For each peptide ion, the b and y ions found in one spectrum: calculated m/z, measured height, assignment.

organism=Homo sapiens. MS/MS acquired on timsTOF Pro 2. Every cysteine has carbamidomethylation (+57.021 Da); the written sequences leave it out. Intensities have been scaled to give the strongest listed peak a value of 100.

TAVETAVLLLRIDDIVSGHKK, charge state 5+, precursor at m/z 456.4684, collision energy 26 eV
mz: 998.527 RelativeIntensity: 12.4 id: y9, mz: 803.986 RelativeIntensity: 63.4 id: y14^2,
mz: 785.440 RelativeIntensity: 26.9 id: b8, mz: 768.473 RelativeIntensity: 58.6 id: y7,
mz: 747.444 RelativeIntensity: 66.9 id: y13^2, mz: 556.320 RelativeIntensity: 59.3 id: y5,
mz: 556.309 RelativeIntensity: 49.7 id: y10^2, mz: 442.253 RelativeIntensity: 100.0 id: y8^2,
mz: 412.267 RelativeIntensity: 40.7 id: y3

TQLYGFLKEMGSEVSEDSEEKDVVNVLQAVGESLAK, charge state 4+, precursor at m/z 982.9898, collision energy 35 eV
mz: 1457.687 RelativeIntensity: 62.3 id: b26^2, mz: 1301.597 RelativeIntensity: 44.7 id: b23^2,
mz: 1015.578 RelativeIntensity: 50.3 id: y10, mz: 902.494 RelativeIntensity: 42.8 id: y9,
mz: 774.436 RelativeIntensity: 49.7 id: y8, mz: 703.398 RelativeIntensity: 40.9 id: y7,
mz: 614.848 RelativeIntensity: 81.7 id: y12^2, mz: 606.310 RelativeIntensity: 59.1 id: b10^2,
mz: 604.330 RelativeIntensity: 100.0 id: y6, mz: 557.827 RelativeIntensity: 41.5 id: y11^2,
mz: 547.309 RelativeIntensity: 47.8 id: y5, mz: 508.293 RelativeIntensity: 69.2 id: y10^2,
mz: 451.751 RelativeIntensity: 47.8 id: y9^2

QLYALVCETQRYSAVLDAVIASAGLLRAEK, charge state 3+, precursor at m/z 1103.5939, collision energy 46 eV
mz: 1128.674 RelativeIntensity: 66.7 id: y11, mz: 944.552 RelativeIntensity: 28.9 id: y9,
mz: 857.520 RelativeIntensity: 100.0 id: y8, mz: 503.294 RelativeIntensity: 46.7 id: y4,
mz: 476.250 RelativeIntensity: 53.3 id: b4

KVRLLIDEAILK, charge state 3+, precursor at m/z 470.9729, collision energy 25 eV
mz: 1151.715 RelativeIntensity: 33.8 id: b10, mz: 1038.631 RelativeIntensity: 51.8 id: b9,
mz: 967.594 RelativeIntensity: 65.3 id: b8, mz: 914.556 RelativeIntensity: 31.5 id: y8,
mz: 838.551 RelativeIntensity: 29.7 id: b7, mz: 801.472 RelativeIntensity: 23.4 id: y7,
mz: 723.524 RelativeIntensity: 34.7 id: b6, mz: 688.388 RelativeIntensity: 82.0 id: y6,
mz: 641.908 RelativeIntensity: 95.9 id: y11^2, mz: 610.440 RelativeIntensity: 43.2 id: b5,
mz: 592.374 RelativeIntensity: 39.2 id: y10^2, mz: 576.361 RelativeIntensity: 45.9 id: b10^2,
mz: 573.361 RelativeIntensity: 42.8 id: y5, mz: 519.819 RelativeIntensity: 61.3 id: b9^2,
mz: 497.356 RelativeIntensity: 64.4 id: b4, mz: 484.300 RelativeIntensity: 30.6 id: b8^2,
mz: 444.318 RelativeIntensity: 41.9 id: y4, mz: 419.779 RelativeIntensity: 100.0 id: b7^2,
mz: 401.239 RelativeIntensity: 49.6 id: y7^2, mz: 384.272 RelativeIntensity: 77.9 id: b3,
mz: 373.281 RelativeIntensity: 43.2 id: y3, mz: 362.266 RelativeIntensity: 47.3 id: b6^2,
mz: 260.197 RelativeIntensity: 36.5 id: y2